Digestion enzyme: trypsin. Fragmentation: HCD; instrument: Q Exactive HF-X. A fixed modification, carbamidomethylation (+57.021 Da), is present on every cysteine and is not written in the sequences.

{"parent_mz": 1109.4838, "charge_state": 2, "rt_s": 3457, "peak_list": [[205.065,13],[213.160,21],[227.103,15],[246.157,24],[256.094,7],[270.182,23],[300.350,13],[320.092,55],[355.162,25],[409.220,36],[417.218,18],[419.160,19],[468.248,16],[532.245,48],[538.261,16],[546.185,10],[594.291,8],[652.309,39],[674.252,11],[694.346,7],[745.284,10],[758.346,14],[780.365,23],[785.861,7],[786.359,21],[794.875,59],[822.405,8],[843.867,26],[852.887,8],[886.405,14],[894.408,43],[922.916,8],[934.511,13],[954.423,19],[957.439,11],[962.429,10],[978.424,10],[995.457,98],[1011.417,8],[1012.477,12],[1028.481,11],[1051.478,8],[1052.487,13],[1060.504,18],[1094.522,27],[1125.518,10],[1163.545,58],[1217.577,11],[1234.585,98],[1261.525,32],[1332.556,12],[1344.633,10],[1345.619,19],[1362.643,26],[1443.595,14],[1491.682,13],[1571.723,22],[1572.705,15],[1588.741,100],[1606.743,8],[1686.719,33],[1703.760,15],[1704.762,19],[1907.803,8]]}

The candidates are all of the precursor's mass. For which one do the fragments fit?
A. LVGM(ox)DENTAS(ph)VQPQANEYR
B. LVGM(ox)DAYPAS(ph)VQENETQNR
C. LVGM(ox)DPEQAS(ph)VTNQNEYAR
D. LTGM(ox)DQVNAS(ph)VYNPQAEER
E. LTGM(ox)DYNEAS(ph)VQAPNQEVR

Candidate C: LVGM(ox)DPEQAS(ph)VTNQNEYAR. Per candidate, the matched b and y ions number 8 for A, 6 for B, 19 for C, 0 for D and 1 for E.

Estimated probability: 0.99
Ions assigned:
205.065,internal GM(ox)
213.160,b2
227.103,internal PE
246.157,y2
270.182,b3
320.092,internal GM(ox)D
355.162,internal PEQ
409.220,y3
417.218,b4
419.160,internal VGM(ox)D
468.248,b5-64
532.245,b5
538.261,y4
652.309,y5
694.346,b7-64
758.346,b7
780.365,y6
794.875,y14-98^2+
822.405,b8-64
843.867,y14^2+
886.405,b8
894.408,y7
954.423,y17-98^2+
957.439,b9
978.424,y8-17
995.457,y8
1094.522,y9
1125.518,b11-98
1163.545,y10-98
1234.585,y11-98
1261.525,y10
1332.556,y11
1362.643,y12-98
1443.595,y12-17
1491.682,y13-98
1588.741,y14-98
1686.719,y14
1703.760,y15-98
1704.762,y15-98 isotope